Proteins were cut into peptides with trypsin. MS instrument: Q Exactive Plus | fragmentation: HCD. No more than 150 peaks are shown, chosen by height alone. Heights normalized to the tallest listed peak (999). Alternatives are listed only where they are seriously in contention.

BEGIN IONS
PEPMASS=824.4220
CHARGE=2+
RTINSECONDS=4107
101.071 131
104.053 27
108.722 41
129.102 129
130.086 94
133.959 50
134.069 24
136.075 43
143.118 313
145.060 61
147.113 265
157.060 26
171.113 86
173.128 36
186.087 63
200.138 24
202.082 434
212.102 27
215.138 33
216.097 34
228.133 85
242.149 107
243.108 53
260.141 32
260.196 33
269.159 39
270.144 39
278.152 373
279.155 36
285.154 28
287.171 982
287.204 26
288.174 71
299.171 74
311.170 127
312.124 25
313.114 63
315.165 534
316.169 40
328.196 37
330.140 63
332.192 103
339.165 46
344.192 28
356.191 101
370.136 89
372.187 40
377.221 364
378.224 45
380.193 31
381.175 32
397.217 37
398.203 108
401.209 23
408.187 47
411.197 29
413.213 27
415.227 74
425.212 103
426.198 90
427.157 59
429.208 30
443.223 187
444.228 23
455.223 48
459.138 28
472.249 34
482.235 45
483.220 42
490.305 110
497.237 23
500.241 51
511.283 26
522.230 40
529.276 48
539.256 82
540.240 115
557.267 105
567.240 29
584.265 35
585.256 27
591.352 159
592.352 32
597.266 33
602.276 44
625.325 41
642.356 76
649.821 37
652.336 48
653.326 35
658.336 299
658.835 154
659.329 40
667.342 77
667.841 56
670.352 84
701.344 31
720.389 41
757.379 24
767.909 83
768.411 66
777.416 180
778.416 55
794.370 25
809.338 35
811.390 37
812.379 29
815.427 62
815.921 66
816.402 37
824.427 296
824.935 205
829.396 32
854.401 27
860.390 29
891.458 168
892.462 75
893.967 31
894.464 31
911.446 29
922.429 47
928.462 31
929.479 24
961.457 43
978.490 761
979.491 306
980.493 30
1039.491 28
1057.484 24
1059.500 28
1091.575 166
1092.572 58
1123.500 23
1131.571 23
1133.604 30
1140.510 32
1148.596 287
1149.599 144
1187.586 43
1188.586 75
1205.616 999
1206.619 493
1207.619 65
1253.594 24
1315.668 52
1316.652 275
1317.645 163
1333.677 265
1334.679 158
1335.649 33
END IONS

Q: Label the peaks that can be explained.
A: 147.113 is y1+ | 278.152 is y2+ | 377.221 is y3+ | 490.305 is y4+ | 591.352 is y5+ | 720.389 is y6+ | 777.416 is y7+ | 891.458 is y8+ | 978.490 is y9+ | 1091.575 is y10+ | 1148.596 is y11+ | 1205.616 is y12+ | 1333.677 is y13+ | 667.342 is y13++ | 145.060 is b2+ | 202.082 is b3+ | 315.165 is b4+ | 443.223 is b5+ | 500.241 is b6+ | 557.267 is b7+ | 670.352 is b8+ | 757.379 is b9+ | 1057.484 is b12+ | 129.102 is y1-H2O+ | 130.086 is y1-NH3+ | 260.141 is y2-H2O+ | 961.457 is y9-NH3+ | 1131.571 is y11-NH3+ | 1188.586 is y12-NH3+ | 1315.668 is y13-H2O+ | 1316.652 is y13-NH3+ | 658.336 is y13-H2O++ | 425.212 is b5-H2O+ | 426.198 is b5-NH3+ | 482.235 is b6-H2O+ | 483.220 is b6-NH3+ | 539.256 is b7-H2O+ | 540.240 is b7-NH3+ | 652.336 is b8-H2O+ | 653.326 is b8-NH3+ | 854.401 is b10-NH3+ | 287.171 is a4+ | 415.227 is a5+ | 472.249 is a6+ | 642.356 is a8+ | 143.118 is int. GI-CO | 171.113 is int. GI | 186.087 is int. QG | 215.138 is int. TI | 228.133 is int. GGI | 242.149 is int. IQ | 243.108 is int. QGG | 299.171 is int. GIQ | 356.191 is int. GGIQ | 372.187 is int. GISN | 101.071 is imm Q | 104.053 is imm M | 279.155 is y2+ M+1 | 288.174 is a4+ M+1 | 316.169 is b4+ M+1 | 378.224 is y3+ M+1 | 444.228 is b5+ M+1 | 592.352 is y5+ M+1 | 658.835 is y13-H2O++ M+1 | 667.841 is y13++ M+1 | 778.416 is y7+ M+1 | 892.462 is y8+ M+1 | 979.491 is y9+ M+1 | 980.493 is y9+ M+2 | 1092.572 is y10+ M+1 | 1149.599 is y11+ M+1 | 1206.619 is y12+ M+1 | 1207.619 is y12+ M+2 | 1317.645 is y13-NH3+ M+1 | 1334.679 is y13+ M+1

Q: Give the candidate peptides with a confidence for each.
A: SGGIQGGISNGETIVMK, secure

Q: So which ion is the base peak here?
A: The peak at m/z 1205.616 is y12+: the last 12 residues (GGISNGETIVMK), charge 1+.

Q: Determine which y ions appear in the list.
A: y1, y2, y3, y4, y5, y6, y7, y8, y9, y10, y11, y12 and y13.

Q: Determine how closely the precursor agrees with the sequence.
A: Since the calculated m/z is 824.4222, the error works out to -0.2 ppm.